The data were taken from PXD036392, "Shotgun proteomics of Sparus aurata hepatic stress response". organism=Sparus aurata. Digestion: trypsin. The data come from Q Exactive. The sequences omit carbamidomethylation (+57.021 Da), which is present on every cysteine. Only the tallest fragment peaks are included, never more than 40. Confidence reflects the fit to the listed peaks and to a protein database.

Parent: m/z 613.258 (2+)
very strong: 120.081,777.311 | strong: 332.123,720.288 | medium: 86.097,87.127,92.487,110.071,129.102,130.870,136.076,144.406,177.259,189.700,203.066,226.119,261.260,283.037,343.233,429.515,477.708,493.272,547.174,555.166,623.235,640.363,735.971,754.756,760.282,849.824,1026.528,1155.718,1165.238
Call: DSFVGPCGACR (0.90)
Monoisotopic mass: 1224.5016 Da
Share of listed intensity explained: 47%
Cleavages seen: 4 of 10
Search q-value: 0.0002
Protein: Cytidine deaminase (zgc:103586, A0A671UIU3)
Residues: 83-93
Organism: Sparus aurata
Observed mass: 1224.501 Da
Order not fixed by the main ion series: D1-S2, F3-V4, C7-R11
Explained peaks:
* 120.081 = immonium F
* 203.066 = b2
* 332.123 = b3-H2O
* 623.235 = y5
* 720.288 = y6
* 760.282 = y7-NH3
* 777.311 = y7